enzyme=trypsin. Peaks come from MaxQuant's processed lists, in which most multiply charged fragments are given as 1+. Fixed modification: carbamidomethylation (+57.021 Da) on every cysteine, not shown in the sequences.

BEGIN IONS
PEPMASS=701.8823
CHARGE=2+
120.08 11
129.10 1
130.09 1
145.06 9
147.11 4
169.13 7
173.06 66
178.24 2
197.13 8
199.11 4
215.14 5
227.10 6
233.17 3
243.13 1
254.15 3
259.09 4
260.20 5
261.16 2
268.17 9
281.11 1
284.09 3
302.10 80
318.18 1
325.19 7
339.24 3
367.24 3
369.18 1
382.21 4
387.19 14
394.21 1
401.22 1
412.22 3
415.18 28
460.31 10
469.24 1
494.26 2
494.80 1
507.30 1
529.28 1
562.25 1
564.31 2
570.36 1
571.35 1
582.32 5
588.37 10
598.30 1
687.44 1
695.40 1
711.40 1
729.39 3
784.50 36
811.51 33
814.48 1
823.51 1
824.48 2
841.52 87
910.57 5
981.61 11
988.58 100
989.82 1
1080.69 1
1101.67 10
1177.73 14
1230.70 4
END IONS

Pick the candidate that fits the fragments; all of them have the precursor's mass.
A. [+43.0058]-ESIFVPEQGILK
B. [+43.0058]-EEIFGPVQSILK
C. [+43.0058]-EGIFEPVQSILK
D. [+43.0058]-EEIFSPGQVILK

(B)
b and y ions matched to peaks: 4 for A, 15 for B, 8 for C and 11 for D.

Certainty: fairly confident
What each peak is:
| m/z | ion |
|---|---|
| 120.08 | immonium F |
| 129.10 | y(1)-H2O |
| 130.09 | y(1)-NH3 |
| 145.06 | a(1) |
| 147.11 | y(1) |
| 169.13 | internal-PV-CO |
| 173.06 | b(1) |
| 197.13 | internal-PV |
| 215.14 | internal-EI-CO |
| 233.17 | internal-IF-CO |
| 243.13 | internal-EI |
| 254.15 | internal-GPV |
| 260.20 | y(2) |
| 261.16 | internal-IF |
| 284.09 | b(2)-H2O |
| 302.10 | b(2) |
| 318.18 | internal-IFG |
| 325.19 | internal-PVQ |
| 382.21 | internal-GPVQ |
| 387.19 | a(3) |
| 401.22 | internal-FGPV |
| 412.22 | internal-PVQS |
| 415.18 | b(3) |
| 460.31 | y(4) |
| 494.80 | y(9)++ |
| 562.25 | b(4) |
| 570.36 | y(5)-H2O |
| 571.35 | y(5)-NH3 |
| 588.37 | y(5) |
| 687.44 | y(6) |
| 784.50 | y(7) |
| 823.51 | y(8)-H2O |
| 824.48 | y(8)-NH3 |
| 841.52 | y(8) |
| 988.58 | y(9) |
| 1101.67 | y(10) |
| 1230.70 | y(11) |